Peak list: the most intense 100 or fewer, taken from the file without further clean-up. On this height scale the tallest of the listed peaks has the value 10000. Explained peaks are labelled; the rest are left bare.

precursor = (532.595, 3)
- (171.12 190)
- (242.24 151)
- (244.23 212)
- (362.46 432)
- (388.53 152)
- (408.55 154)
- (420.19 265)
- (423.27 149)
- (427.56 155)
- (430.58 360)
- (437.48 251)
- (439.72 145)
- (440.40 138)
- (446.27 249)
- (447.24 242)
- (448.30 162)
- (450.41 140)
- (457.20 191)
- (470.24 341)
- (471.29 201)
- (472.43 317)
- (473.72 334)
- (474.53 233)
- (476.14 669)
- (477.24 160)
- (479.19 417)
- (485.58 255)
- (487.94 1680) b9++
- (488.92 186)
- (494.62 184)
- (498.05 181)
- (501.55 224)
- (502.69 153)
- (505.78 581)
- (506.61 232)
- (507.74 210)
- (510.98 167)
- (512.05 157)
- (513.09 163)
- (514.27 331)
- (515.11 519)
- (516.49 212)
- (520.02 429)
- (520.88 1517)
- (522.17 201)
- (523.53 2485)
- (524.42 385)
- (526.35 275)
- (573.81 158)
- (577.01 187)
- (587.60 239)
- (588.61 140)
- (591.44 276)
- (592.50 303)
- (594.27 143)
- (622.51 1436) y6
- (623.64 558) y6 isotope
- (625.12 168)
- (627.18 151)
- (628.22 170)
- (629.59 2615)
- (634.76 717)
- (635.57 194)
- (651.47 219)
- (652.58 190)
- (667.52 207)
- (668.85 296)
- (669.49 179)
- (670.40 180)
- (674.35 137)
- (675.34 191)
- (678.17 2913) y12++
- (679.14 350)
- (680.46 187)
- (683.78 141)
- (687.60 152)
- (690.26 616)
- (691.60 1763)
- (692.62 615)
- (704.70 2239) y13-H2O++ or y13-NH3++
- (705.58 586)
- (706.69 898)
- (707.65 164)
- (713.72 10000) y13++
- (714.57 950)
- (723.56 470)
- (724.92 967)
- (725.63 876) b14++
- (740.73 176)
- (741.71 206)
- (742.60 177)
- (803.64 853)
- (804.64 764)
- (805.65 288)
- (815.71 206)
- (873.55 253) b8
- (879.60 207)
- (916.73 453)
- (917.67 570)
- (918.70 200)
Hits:
* GLASDKDWTGDGFVK | 0.99
Modifications: none
Matched intensity: 37%
Cleavages seen: 5 of 14
Taxon: Selaginella moellendorffii
Observed mass: 1594.763 Da

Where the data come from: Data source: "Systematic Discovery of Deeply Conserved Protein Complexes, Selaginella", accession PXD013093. Origin (species): Selaginella moellendorffii. Sample conditions: run type: fraction series; material: green tissue; extract: native protein extract, size exclusion chromatography; fraction: SEC fraction 23. The digestion used trypsin. Instrument of acquisition: Orbitrap Fusion Lumos. Fragments were measured at unit resolution, so match them within 0.5 m/z.